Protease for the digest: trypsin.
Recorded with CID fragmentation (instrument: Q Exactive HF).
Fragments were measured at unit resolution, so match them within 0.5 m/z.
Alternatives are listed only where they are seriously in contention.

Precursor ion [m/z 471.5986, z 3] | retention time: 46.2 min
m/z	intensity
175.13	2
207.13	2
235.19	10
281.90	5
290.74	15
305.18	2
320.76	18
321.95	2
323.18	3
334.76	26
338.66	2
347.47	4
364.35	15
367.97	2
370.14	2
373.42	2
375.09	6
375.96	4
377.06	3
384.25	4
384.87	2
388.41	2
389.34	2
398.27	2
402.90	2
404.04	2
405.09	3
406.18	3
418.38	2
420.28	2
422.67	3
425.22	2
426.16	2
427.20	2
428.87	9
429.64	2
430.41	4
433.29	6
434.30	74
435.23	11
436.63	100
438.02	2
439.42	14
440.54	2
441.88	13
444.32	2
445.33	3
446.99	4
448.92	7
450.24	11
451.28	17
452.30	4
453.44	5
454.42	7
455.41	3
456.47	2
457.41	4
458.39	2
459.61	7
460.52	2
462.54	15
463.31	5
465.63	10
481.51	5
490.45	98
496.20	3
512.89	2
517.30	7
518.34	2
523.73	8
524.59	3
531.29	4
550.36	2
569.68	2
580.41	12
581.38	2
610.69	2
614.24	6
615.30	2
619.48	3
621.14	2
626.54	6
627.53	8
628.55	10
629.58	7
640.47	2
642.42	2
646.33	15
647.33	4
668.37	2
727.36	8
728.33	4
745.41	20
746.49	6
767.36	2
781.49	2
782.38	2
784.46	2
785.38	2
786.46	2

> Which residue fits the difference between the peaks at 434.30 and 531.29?
gap=96.99; residue=proline (P); residue mass=97.05

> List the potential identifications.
{"(+304.21)-EPHVEQITR": 0.99}

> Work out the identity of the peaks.
mz,ion
389.34,y3
517.30,y4
646.33,y5
745.41,y6
441.88,y7^2
490.45,y8^2
434.30,b1
531.29,b2
334.76,b3^2
727.36,y6-H2O
364.35,y6-H2O^2
465.63,prec-H2O^3
435.23,b1 isotope
518.34,y4 isotope
647.33,y5 isotope
728.33,y6-H2O isotope
746.49,y6 isotope